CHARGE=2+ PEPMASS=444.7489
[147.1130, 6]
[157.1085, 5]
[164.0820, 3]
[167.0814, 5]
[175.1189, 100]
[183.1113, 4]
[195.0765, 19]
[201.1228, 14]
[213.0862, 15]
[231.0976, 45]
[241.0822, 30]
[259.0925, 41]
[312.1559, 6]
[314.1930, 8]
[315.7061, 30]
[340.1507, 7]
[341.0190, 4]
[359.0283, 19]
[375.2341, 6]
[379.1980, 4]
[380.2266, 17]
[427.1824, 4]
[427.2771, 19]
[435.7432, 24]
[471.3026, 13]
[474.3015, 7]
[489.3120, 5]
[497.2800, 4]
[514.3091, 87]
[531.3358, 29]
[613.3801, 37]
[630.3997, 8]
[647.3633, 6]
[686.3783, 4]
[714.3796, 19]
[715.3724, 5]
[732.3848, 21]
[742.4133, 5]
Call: EEVSLRR
Chance of being right: 90%
Mods: none; Formula: C36H65N13O13; Theoretical neutral mass: 887.4825 Da; Mass error: +0.9 ppm; Bond coverage: 4 of 6; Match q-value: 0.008; From protein: Structural maintenance of chromosomes protein 3 (SMC3, Q9UQE7); Position in protein: 94-100; Observed mass: 887.483 Da
Peak identities:
m/z 175.1189: y1
m/z 531.3358: y4
m/z 630.3997: y5
m/z 315.7061: y5++
m/z 380.2266: y6++
m/z 259.0925: b2
m/z 714.3796: b6
m/z 157.1085: y1-H2O
m/z 314.1930: y2-NH3
m/z 427.2771: y3-NH3
m/z 514.3091: y4-NH3
m/z 613.3801: y5-NH3
m/z 742.4133: y6-NH3
m/z 241.0822: b2-H2O
m/z 340.1507: b3-H2O
m/z 427.1824: b4-H2O
m/z 231.0976: a2
m/z 686.3783: a6
m/z 435.7432: precursor-H2O++
m/z 183.1113: internal SL-H2O
m/z 201.1228: internal SL

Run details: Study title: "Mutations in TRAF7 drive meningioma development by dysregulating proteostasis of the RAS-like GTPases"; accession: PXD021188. Biological source: Homo sapiens. Sample conditions: material: primary meningeal cells; extract: tryptic digest, total proteome. Proteolytic enzyme: trypsin. Instrument: Q Exactive HF.